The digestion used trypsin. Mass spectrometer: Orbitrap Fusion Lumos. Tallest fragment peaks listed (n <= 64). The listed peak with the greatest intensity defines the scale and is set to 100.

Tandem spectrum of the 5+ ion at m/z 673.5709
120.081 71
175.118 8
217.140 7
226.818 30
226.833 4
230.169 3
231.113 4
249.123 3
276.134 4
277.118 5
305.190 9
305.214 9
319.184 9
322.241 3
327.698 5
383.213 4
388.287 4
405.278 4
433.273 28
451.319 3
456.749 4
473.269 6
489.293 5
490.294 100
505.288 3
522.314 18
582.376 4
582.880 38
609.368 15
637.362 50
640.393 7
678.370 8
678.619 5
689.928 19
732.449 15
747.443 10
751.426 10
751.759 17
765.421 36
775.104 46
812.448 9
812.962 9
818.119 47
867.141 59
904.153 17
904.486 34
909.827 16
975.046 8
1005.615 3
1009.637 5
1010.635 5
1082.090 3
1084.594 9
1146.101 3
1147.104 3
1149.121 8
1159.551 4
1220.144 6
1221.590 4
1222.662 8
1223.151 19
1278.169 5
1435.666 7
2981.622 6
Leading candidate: (tmtpro)-QGFQFEAFRPQVMDVDK(tmtpro)PLPHIR
Est. probability: 0.99
Modified residues: a TMTpro tag on the N-terminus and a TMTpro tag on K17; Monoisotopic mass: 3362.8207 Da; Error: -0.8 ppm; Intensity explained: 71%; Bond coverage: 16 of 22; Observed mass: 3362.818 Da; Stretches of unproven order: F8-R9, P10-V12, P18-L19, P20-I22
Fragment annotation:
175.12	y1
522.31	y4
732.45	y6
582.88	y7^2+
640.39	y8^2+
689.93	y9^2+
747.44	y10^2+
812.96	y11^2+
975.05	y14^2+
751.43	y16^3+
775.10	y17^3+
818.12	y18^3+
867.14	y19^3+
909.83	y20^3+
433.27	b1
490.29	b2
637.36	b3
765.42	b4
505.29	y4-NH3
473.27	b2-NH3
405.28	a1
609.37	a3
249.12	FE-CO internal
276.13	FQ internal
277.12	FE internal
120.08	imm. F
305.21	intact tag
751.76	y16^3+ isotope